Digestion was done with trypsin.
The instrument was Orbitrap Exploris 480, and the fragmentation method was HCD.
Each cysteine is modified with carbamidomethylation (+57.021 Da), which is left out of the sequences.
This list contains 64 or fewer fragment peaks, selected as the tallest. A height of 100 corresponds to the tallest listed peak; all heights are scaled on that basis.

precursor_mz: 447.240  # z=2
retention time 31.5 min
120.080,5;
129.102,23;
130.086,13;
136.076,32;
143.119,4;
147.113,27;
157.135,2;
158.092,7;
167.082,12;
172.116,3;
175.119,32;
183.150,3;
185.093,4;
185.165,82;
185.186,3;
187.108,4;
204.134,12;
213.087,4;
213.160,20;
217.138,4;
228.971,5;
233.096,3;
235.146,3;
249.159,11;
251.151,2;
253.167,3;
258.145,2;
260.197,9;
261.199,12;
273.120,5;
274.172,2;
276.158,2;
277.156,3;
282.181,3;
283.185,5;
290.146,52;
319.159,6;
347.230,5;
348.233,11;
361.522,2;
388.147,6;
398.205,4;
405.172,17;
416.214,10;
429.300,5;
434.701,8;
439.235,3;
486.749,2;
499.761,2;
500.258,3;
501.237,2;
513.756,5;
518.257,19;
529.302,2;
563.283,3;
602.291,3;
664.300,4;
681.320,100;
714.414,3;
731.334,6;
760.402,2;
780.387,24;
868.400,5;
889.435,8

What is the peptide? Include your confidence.
IVYIDDR
Confidence in the match: 99%

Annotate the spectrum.
imm(Y) at 136.076 | y1-NH3 at 158.092 | y1 at 175.119 | a2 at 185.165 | b2 at 213.160 | internal YI-CO at 249.159 | y2-NH3 at 273.120 | internal YI at 277.156 | y2 at 290.146 | y3-NH3 at 388.147 | y3 at 405.172 | y4 at 518.257 | y5 at 681.320 | y6 at 780.387

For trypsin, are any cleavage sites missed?
There are none.